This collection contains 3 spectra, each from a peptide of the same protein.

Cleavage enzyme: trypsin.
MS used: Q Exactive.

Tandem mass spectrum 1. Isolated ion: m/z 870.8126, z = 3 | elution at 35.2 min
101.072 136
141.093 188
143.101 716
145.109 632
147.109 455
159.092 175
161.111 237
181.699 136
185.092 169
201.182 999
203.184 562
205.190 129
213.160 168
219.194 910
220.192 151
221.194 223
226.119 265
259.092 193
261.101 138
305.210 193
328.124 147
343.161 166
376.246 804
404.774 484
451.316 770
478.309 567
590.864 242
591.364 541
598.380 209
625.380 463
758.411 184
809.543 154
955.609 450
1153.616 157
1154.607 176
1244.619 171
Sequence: (itraq8)-AK(itraq8)FPQWTQEQC(cam)FK(itraq8) (confidence 99%)
Matched peaks: 451.32 y_1 +K(itraq8) | 598.38 y_2 +F | 758.41 y_3 +C(cam) | 1244.62 y_7 | 376.25 b_1 +(itraq8)-A | 404.77 b_2 2+ +K(itraq8) | 955.61 b_3 +F | 478.31 b_3 2+ | 590.86 b_5 2+ +PQ | 101.07 Imm-Q | 159.09 Imm-W | 305.21 cleaved tag

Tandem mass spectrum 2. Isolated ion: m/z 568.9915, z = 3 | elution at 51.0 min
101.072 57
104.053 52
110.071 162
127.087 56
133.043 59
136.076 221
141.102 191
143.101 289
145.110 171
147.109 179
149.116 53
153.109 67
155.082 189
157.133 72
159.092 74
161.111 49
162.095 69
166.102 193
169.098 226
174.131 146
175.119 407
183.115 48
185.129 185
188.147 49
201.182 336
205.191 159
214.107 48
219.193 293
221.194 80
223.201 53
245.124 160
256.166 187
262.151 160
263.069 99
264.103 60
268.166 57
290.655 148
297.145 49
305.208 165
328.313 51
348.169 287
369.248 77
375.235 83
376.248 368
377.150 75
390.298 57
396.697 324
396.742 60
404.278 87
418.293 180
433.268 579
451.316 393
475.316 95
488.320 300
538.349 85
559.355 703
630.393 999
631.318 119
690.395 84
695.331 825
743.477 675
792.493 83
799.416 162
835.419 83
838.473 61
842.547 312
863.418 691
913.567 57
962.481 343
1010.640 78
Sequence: (itraq8)-QM(ox)DPAVIAAIISR (confidence 99%)
Matched peaks: 175.12 y_1 +R | 262.15 y_2 +S | 375.24 y_3 +I | 488.32 y_4 +I | 559.36 y_5 +A | 630.39 y_6 +A | 743.48 y_7 +I | 842.55 y_8 +V | 1010.64 y_10 +PA | 433.27 b_1 +(itraq8)-Q | 695.33 b_3 +M(ox)D | 863.42 b_5 +PA | 962.48 b_6 +V | 245.12 y_2-NH3 | 141.10 int(PA-CO) | 157.13 int(IA-CO) | 169.10 int(PA) | 185.13 int(IA) | 256.17 int(IAA) | 263.07 int(M(ox)D) | 268.17 int(PAV) | 369.25 int(IAAI) | 101.07 Imm-Q | 104.05 Imm-M

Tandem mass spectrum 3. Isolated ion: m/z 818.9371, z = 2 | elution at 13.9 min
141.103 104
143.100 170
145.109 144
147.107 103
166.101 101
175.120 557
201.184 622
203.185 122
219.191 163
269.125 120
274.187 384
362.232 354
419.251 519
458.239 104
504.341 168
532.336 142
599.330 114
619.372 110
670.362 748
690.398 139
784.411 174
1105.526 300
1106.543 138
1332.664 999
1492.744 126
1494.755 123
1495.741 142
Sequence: (itraq8)-GGISAYNAGPGNVR (confidence 99%)
Matched peaks: 175.12 y_1 +R | 274.19 y_2 +V | 599.33 y_6 | 670.36 y_7 +A | 784.41 y_8 +N | 1105.53 y_11 +SAY | 362.23 b_1 +(itraq8)-G | 419.25 b_2 +G | 532.34 b_3 +I | 619.37 b_4 +S | 690.40 b_5 +A | 504.34 a_3 | 269.13 int(PGN)

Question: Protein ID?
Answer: Lysozyme g (lysg, B5AC75).

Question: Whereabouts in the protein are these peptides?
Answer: QMDPAVIAAIISR (60-72), AKFPQWTQEQCFK (129-141), GGISAYNAGPGNVR (142-155).

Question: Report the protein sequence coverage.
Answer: Coverage 22% (40/185 residues).